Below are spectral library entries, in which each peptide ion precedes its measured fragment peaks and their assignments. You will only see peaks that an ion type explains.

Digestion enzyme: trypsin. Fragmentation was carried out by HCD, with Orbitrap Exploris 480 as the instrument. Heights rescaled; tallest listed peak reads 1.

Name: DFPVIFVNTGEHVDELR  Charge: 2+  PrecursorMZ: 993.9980
(120.081,0.152) = F immonium
(169.134,0.731) = int(PV-CO)
(175.119,0.145) = y1
(197.128,1.000) = int(PV)
(235.107,0.321) = a2
(261.160,0.087) = int(IF)
(263.102,0.324) = b2
(288.203,0.203) = y2
(310.212,0.420) = int(PVI)
(360.155,0.719) = b3
(417.245,0.291) = y3
(431.228,0.146) = a4
(457.282,0.178) = int(FPVI)
(459.224,0.441) = b4
(532.272,0.113) = y4
(572.308,0.183) = b5
(768.402,0.214) = y6
(954.465,0.281) = y8
(1055.515,0.230) = y9
(1056.514,0.258) = y9 isotope
(1152.535,0.131) = y10-NH3
(1169.555,0.625) = y10
(1170.556,0.821) = y10 isotope
(1251.602,0.080) = y11-NH3
(1268.622,0.468) = y11
(1398.676,0.122) = y12-NH3
(1415.701,0.643) = y12
(1528.776,0.214) = y13
Confidence: 99%